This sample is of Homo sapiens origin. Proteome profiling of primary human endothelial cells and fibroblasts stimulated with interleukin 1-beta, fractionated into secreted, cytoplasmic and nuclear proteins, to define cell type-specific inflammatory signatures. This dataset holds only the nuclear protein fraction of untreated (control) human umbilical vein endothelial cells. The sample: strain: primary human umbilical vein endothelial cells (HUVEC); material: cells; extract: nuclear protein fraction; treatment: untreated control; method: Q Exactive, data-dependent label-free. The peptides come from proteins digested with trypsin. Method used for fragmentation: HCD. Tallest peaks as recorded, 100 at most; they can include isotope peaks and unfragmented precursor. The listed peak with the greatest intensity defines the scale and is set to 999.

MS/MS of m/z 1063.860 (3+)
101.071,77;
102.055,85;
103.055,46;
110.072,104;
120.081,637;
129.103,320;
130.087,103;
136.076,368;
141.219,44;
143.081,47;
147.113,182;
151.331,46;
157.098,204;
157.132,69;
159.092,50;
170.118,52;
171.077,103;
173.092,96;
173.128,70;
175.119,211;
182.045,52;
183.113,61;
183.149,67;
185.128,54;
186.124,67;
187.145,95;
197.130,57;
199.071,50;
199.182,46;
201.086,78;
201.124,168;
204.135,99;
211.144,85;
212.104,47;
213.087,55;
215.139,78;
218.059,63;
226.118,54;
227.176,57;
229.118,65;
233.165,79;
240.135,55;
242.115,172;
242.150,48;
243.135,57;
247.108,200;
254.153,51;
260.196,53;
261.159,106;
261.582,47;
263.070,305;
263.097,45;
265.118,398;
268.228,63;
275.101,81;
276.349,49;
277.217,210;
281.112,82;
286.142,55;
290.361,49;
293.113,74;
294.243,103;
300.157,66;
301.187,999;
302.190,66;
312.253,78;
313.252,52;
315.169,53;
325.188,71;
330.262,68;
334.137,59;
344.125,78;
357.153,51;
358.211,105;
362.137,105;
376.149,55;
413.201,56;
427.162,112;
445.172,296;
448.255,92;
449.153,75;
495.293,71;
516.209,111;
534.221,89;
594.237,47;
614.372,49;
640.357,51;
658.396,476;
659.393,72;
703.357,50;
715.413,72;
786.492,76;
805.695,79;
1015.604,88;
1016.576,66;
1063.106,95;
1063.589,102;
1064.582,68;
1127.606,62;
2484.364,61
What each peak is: [(101.07, "immonium Q"), (102.06, "a1"), (120.08, "immonium F"), (129.10, "y1-H2O"), (130.09, "y1-NH3"), (136.08, "immonium Y"), (147.11, "y1"), (159.09, "immonium W"), (186.12, "y2-H2O"), (204.14, "y2"), (265.12, "a2"), (275.10, "b2-H2O"), (286.14, "int AVD"), (293.11, "b2"), (300.16, "int GEL"), (301.19, "y3"), (302.19, "y3 isotope"), (358.21, "int TQK"), (362.14, "b3-H2O"), (448.26, "y4"), (449.15, "int DM(+15.99)W"), (534.22, "b5-H2O"), (658.40, "y6"), (659.39, "y6 isotope"), (786.49, "y7"), (1015.60, "y9")]
Candidate sequences:
- EYSTAVDM(+15.99)WSVGC(+57.02)IFGELLTQKPLFPGK	90%
Mods: oxidation on M8 and carbamidomethylation on C13
Monoisotopic mass: 3188.5562 Da
Protein match: Cyclin-dependent kinase 11B (CDK11B, P21127)
Organism: Homo sapiens
Measured neutral mass: 3188.558 Da